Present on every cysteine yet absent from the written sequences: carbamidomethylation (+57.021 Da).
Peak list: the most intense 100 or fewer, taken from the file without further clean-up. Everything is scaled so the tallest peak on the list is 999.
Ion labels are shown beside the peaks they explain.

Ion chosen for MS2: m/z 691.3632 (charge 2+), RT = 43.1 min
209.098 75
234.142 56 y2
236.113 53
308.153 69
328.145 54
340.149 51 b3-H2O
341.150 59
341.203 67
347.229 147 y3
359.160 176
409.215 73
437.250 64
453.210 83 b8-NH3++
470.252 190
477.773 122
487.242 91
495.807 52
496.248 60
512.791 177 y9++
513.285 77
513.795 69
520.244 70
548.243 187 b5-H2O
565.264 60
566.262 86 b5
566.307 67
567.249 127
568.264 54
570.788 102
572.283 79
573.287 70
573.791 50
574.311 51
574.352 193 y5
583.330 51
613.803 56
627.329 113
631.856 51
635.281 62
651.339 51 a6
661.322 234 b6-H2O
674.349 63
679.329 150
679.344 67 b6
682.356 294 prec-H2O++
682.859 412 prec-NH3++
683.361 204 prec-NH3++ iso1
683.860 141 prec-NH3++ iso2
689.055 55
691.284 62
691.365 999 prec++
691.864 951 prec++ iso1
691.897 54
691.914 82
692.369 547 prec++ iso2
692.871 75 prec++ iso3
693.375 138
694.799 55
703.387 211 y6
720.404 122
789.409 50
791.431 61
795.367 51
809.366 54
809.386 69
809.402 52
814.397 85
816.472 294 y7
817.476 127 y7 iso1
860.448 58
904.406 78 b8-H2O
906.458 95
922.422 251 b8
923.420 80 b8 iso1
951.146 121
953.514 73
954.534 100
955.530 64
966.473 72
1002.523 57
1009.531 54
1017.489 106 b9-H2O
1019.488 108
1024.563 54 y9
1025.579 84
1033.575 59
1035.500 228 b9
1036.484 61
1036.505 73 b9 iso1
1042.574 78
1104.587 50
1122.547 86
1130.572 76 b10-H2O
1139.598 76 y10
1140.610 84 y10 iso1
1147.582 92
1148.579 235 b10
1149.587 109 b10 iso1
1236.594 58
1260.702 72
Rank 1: ELDAHLENLLSK
P(correct): 99%
Modified residues: none; Formula: C60H100N16O21; Calculated mass: 1380.7249 Da; Matched intensity: 58%; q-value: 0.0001; Specificity: one end was not made by the enzyme

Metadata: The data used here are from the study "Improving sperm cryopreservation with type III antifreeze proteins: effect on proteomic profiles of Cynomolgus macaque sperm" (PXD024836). Sample details: organism: Macaca fascicularis; material: sperm. Digestion was done with trypsin. Instrument | timsTOF Pro.